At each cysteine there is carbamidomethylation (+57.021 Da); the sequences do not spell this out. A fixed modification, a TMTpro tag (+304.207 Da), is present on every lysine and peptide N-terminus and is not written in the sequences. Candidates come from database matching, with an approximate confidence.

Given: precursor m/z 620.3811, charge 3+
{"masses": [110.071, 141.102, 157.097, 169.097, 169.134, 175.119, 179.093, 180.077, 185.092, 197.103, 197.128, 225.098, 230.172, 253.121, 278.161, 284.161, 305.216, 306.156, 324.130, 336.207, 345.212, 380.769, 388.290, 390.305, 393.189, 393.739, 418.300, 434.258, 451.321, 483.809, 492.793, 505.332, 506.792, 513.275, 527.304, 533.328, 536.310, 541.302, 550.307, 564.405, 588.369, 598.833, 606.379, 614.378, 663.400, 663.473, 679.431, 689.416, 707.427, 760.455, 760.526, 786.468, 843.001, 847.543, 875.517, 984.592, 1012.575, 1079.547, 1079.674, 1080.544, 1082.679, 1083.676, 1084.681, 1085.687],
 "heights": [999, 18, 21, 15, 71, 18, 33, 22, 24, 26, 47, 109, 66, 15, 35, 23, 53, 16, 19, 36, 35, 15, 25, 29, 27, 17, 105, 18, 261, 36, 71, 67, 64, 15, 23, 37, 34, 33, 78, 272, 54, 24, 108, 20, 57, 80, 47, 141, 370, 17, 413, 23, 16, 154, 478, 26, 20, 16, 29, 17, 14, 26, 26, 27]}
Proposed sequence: LSTTPAHSPVLK
Reliability: very strong
Formula: C72[13C]14H145N17[15N]4O23; Mass error: +2.2 ppm; Matched intensity: 82%; Bonds covered: 10 of 11; Protein: Angiomotin-like protein 1 (AMOTL1, Q8IY63); Position in protein: 899-910; Species: Homo sapiens; Precursor neutral mass: 1858.121 Da; Residues whose order the peaks leave open: P5-A6
Assignments: 110.071 [Imm-H], 141.102 [int. PA-CO], 157.097 [int. SP-CO], 169.097 [int. PA], 169.134 [int. PV-CO], 185.092 [int. SP], 197.103 [int. HS-CO], 197.128 [int. PV], 225.098 [int. HS], 284.161 [int. SPV], 305.216 [cleaved tag], 306.156 [int. PAH], 380.769 [y4^2], 390.305 [a1], 393.189 [int. PAHS], 418.300 [b1], 451.321 [y1], 483.809 [y6-H2O^2], 505.332 [b2], 506.792 [b7^2], 541.302 [b8-H2O^2], 550.307 [b8^2], 564.405 [y2], 588.369 [b3-H2O], 598.833 [b9^2], 606.379 [b3], 614.378 [parent-H2O^3], 663.473 [y3], 679.431 [a4], 689.416 [b4-H2O], 707.427 [b4], 760.526 [y4], 786.468 [b5-H2O], 875.517 [b6], 1012.575 [b7]

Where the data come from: Organism: Homo sapiens. The digesting enzyme was trypsin. Precursor fragmentation: HCD.